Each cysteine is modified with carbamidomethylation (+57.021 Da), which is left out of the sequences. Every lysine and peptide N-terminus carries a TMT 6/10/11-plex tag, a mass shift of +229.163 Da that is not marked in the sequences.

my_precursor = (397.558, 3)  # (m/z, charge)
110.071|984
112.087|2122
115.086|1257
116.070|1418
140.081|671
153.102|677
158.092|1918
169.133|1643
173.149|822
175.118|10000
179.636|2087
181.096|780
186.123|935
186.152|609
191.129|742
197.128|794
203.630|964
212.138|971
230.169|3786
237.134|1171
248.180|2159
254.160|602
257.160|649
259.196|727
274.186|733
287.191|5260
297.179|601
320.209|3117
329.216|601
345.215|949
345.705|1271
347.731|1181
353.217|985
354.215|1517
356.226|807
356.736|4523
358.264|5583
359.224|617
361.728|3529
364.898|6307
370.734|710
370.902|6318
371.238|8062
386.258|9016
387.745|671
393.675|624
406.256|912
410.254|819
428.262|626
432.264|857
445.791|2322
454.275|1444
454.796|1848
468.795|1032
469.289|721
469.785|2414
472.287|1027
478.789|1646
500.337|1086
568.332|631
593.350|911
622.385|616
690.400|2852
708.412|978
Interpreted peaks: 175.118 (y1+), 274.186 (y2+), 371.238 (y3+), 186.123 (y3++), 287.191 (b1+), 386.258 (b2+), 320.209 (b4++), 158.092 (y1-NH3+), 257.160 (y2-NH3+), 354.215 (y3-NH3+), 454.275 (y4-H3PO4+), 622.385 (b4-NH3+), 361.728 (b5-H3PO4++), 410.254 (b6-H3PO4++), 259.196 (a1+), 358.264 (a2+), 364.898 (p-H3PO4+++), 169.133 (internal VP-CO), 197.128 (internal VP), 254.160 (internal PR), 112.087 (imm. R-NH3), 230.169 (whole tag)
Suggested sequence: GVPRT(+79.97)PVR
Confidence: confident, 99%
Also possible: none close
Modified residues: phosphorylation on T5 | Molecular formula: C46[13C]4H89N15[15N]O15P | Calculated monoisotopic mass: 1189.6535 Da | Cleavages seen: 6 of 7 | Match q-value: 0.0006 | Source protein: Treslin (TICRR, Q7Z2Z1) | Position in protein: 562-569 | Observed mass: 1189.652 Da | Order not fixed by the main ion series: P3-R4

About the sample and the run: The sample derives from Homo sapiens. Cleaved with trypsin. Instrument for these spectra: Q Exactive.